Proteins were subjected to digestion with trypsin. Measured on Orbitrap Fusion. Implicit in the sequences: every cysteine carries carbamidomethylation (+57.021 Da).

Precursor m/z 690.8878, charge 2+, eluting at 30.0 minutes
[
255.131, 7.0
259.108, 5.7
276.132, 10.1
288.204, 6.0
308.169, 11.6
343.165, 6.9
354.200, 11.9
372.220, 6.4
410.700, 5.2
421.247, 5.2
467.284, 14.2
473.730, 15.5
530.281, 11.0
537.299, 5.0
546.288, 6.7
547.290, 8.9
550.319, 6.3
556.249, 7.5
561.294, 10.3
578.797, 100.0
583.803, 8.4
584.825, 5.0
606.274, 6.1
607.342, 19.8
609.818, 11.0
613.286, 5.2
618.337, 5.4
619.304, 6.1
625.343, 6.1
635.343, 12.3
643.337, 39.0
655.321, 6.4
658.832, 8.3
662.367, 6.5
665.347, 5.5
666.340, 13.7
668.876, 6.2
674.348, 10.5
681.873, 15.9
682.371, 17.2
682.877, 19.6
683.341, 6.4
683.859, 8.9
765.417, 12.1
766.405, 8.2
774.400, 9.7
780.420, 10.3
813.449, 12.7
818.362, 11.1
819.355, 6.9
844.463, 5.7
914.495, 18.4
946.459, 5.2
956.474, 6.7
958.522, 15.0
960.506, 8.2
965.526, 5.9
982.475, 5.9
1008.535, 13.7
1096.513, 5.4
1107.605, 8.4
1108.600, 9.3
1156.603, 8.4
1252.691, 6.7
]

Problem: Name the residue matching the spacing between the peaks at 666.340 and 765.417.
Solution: Gap 99.077: valine (V), residue mass 99.068.

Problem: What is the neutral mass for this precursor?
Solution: It is 1379.761 Da, since (m/z − 1.00728) × 2 gives that value.

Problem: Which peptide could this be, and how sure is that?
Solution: KTVSSIVENYIK
Confidence: 99%

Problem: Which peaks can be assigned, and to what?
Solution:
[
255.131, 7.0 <n/a>
259.108, 5.7 <n/a>
276.132, 10.1 <n/a>
288.204, 6.0 <n/a>
308.169, 11.6 <n/a>
343.165, 6.9 <n/a>
354.200, 11.9 <n/a>
372.220, 6.4 <n/a>
410.700, 5.2 <n/a>
421.247, 5.2 <n/a>
467.284, 14.2 <n/a>
473.730, 15.5 <n/a>
530.281, 11.0 <n/a>
537.299, 5.0 <y4>
546.288, 6.7 <n/a>
547.290, 8.9 <n/a>
550.319, 6.3 <n/a>
556.249, 7.5 <n/a>
561.294, 10.3 <b10++>
578.797, 100.0 <n/a>
583.803, 8.4 <n/a>
584.825, 5.0 <n/a>
606.274, 6.1 <n/a>
607.342, 19.8 <n/a>
609.818, 11.0 <n/a>
613.286, 5.2 <n/a>
618.337, 5.4 <y11-NH3++>
619.304, 6.1 <n/a>
625.343, 6.1 <n/a>
635.343, 12.3 <n/a>
643.337, 39.0 <n/a>
655.321, 6.4 <n/a>
658.832, 8.3 <n/a>
662.367, 6.5 <n/a>
665.347, 5.5 <n/a>
666.340, 13.7 <y5>
668.876, 6.2 <n/a>
674.348, 10.5 <n/a>
681.873, 15.9 <precursor-H2O++>
682.371, 17.2 <precursor-NH3++>
682.877, 19.6 <precursor-NH3++ 13C>
683.341, 6.4 <n/a>
683.859, 8.9 <n/a>
765.417, 12.1 <y6>
766.405, 8.2 <n/a>
774.400, 9.7 <n/a>
780.420, 10.3 <n/a>
813.449, 12.7 <n/a>
818.362, 11.1 <n/a>
819.355, 6.9 <n/a>
844.463, 5.7 <b8>
914.495, 18.4 <n/a>
946.459, 5.2 <n/a>
956.474, 6.7 <n/a>
958.522, 15.0 <b9>
960.506, 8.2 <n/a>
965.526, 5.9 <y8>
982.475, 5.9 <n/a>
1008.535, 13.7 <n/a>
1096.513, 5.4 <n/a>
1107.605, 8.4 <n/a>
1108.600, 9.3 <n/a>
1156.603, 8.4 <n/a>
1252.691, 6.7 <y11>
]

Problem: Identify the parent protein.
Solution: ACT_7 domain containing protein (BB050_01407, A0A1G5BJH3, Flavobacterium anhuiense), residues 2 to 13.

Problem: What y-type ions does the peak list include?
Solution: y4, y5, y6, y8 and y11.